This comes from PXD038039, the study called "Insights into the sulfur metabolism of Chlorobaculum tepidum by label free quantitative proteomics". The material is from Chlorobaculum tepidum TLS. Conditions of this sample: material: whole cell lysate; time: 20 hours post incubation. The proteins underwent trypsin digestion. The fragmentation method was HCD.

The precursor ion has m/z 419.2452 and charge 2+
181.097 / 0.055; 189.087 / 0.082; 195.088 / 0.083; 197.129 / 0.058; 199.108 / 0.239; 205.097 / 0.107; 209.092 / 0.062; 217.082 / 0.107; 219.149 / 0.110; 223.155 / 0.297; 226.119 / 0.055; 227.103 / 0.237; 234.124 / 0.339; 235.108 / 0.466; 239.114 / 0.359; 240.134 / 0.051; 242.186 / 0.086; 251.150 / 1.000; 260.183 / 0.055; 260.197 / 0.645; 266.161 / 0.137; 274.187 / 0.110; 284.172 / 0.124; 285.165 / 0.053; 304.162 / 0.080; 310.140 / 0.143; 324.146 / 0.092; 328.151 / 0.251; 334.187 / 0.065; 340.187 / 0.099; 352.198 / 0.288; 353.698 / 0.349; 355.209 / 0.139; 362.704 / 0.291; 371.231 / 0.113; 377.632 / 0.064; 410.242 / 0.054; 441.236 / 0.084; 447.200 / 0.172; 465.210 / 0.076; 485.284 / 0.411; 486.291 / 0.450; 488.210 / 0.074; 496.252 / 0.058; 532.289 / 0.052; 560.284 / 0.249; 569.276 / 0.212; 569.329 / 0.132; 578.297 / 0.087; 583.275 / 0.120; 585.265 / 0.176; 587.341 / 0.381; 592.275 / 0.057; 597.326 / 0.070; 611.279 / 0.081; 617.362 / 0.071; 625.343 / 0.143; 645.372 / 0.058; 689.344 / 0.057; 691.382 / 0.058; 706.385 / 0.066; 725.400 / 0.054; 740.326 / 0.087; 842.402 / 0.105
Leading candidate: LHTPELK
Certainty: 99%
Elemental formula: C38H64N10O11; Monoisotopic mass: 836.4756 Da; Precursor error: +0.3 ppm; Explained intensity: 59%; Bonds covered: 5 of 6; Source protein: Sulfur oxidation protein SoxB (soxB, Q8KDM5); Species: Chlorobaculum tepidum
Fragment annotation: 181.097 = internal TP-H2O; 199.108 = internal TP; 209.092 = internal PE-H2O; 223.155 = a2; 227.103 = internal PE; 239.114 = internal HT; 242.186 = y2-H2O; 251.150 = b2; 260.197 = y2; 285.165 = y5-H2O 2+; 310.140 = internal TPE-H2O; 328.151 = internal TPE; 334.187 = b3-H2O; 340.187 = internal PEL; 352.198 = b3; 353.698 = y6-H2O 2+; 362.704 = y6 2+; 371.231 = y3-H2O; 410.242 = parent-H2O 2+; 441.236 = internal TPEL; 465.210 = internal HTPE; 486.291 = y4; 560.284 = b5-H2O; 569.329 = y5-H2O; 578.297 = b5; 587.341 = y5; 691.382 = b6; 706.385 = y6-H2O